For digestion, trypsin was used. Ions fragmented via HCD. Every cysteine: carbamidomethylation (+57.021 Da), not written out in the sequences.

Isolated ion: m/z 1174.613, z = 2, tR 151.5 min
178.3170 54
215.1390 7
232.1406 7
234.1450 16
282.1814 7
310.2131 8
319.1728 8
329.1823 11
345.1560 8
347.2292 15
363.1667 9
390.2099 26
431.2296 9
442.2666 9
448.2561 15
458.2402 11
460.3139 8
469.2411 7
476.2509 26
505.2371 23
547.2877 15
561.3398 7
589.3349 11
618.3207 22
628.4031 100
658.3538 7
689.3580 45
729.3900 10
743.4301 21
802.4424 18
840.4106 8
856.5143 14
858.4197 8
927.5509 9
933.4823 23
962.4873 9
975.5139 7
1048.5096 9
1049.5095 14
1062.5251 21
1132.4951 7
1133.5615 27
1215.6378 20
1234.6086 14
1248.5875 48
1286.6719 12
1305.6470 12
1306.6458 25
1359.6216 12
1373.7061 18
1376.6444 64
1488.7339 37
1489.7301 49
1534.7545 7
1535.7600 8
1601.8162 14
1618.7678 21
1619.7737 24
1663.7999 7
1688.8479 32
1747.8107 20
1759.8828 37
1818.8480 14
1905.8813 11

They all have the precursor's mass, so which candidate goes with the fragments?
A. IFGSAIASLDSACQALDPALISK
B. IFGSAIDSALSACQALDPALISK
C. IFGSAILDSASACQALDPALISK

A, namely IFGSAIASLDSACQALDPALISK. Match counts for b and y ions: 17 for A, 15 for B and 15 for C.

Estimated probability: 99%
Peaks accounted for: y2 234.15; y3 347.23; y4 460.31; y6 628.40; y7 743.43; y8 856.51; y9 927.55; y11 1215.64; y12 1286.67; y13 1373.71; y14 1488.73; y15 1601.82; y16 1688.85; y17 1759.88; b5 476.25; b6 589.33; b10 975.51; b5-18 458.24; b8-18 729.39; a5 448.26; a6 561.34; internal PAL 282.18; internal GSAI 329.18; internal FGSA 363.17; y14 isotope 1489.73